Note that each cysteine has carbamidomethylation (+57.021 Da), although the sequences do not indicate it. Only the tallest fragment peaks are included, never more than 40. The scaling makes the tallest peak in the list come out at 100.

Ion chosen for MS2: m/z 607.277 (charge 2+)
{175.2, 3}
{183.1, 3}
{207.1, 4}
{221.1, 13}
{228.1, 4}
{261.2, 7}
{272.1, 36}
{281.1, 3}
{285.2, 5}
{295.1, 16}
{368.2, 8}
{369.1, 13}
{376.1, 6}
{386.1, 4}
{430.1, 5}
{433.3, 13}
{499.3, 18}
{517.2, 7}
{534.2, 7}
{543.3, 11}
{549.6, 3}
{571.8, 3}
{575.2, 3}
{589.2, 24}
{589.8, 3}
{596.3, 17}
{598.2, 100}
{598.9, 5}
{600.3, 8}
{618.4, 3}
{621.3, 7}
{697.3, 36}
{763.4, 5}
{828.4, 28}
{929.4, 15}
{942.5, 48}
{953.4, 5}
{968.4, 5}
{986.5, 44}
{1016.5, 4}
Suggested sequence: AGVGTMTYGDGGK (firm)
Elemental formula: C50H80N14O19S
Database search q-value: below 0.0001
Source protein: Uncharacterized protein (AB1Y20_018008, A0AB34JPP1)
Residues: 107-119
Measured neutral mass: 1212.539 Da
Residues the ladder does not order: G11-K13
Marked peaks:
* 598.2 = prec-H2O++
* 986.5 = y10
* 697.3 = y7
* 828.4 = y8
* 499.3 = b6-H2O
* 596.3 = y6
* 929.4 = y9
* 433.3 = y5
* 543.3 = y11++
* 368.2 = b5-H2O
* 600.3 = b7-H2O
* 517.2 = b6
* 261.2 = y3
* 376.1 = y4
* 285.2 = b4
* 953.4 = b10
* 763.4 = b8-H2O
* 968.4 = y10-H2O
* 228.1 = b3
* 386.1 = b5
* 571.8 = y12++
* 618.4 = b7

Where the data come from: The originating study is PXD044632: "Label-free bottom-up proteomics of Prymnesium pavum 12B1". The sample was obtained from Prymnesium parvum. Recorded for this sample: strain: 12B1; material: lyophilized cell pellet; extract: tryptic peptides (urea/SDS lysate). Protein cleavage by trypsin. Acquired on Orbitrap Fusion with CID. Fragment tolerance: 0.5 m/z.